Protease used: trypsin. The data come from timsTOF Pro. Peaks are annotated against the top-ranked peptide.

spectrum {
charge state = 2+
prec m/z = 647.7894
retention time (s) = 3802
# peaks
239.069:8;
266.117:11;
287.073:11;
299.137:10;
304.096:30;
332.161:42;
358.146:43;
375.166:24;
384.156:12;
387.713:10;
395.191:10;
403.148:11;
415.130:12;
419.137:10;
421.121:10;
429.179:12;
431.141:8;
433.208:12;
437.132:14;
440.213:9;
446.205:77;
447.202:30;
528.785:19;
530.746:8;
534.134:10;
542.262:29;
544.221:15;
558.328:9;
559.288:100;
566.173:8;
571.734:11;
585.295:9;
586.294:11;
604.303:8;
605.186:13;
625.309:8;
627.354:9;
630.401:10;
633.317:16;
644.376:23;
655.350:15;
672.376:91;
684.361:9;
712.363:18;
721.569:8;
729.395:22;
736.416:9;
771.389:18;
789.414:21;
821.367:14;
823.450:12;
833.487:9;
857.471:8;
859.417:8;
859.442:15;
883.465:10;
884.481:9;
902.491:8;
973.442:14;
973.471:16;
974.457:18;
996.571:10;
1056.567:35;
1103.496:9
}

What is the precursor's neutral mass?
Computed: 1293.564 Da. Method: (m/z − 1.00728) × 2.

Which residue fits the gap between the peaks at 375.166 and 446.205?
The spacing of 71.039 matches alanine (A), whose residue mass is 71.037.

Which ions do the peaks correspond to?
[(437.13, "y3 +DEC[Propionamide]"), (566.17, "y4 +E"), (375.17, "b3 +NPY"), (446.21, "b4 +A"), (559.29, "b5 +L"), (672.38, "b6 +L"), (729.40, "b7 +G"), (973.47, "b9 +ED"), (304.10, "y2-H2O"), (605.19, "y5-H2O"), (358.15, "b3-NH3"), (429.18, "b4-NH3"), (542.26, "b5-NH3"), (655.35, "b6-NH3"), (712.36, "b7-NH3"), (644.38, "a6"), (332.16, "internal PYA"), (431.14, "internal GEDE"), (558.33, "internal PYALL")]

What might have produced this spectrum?
NPYALLGEDEC[Propionamide] [secure]

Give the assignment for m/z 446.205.
The signal at m/z 446.205 is annotated b4: the first 4 residues (NPYA), charge 1+.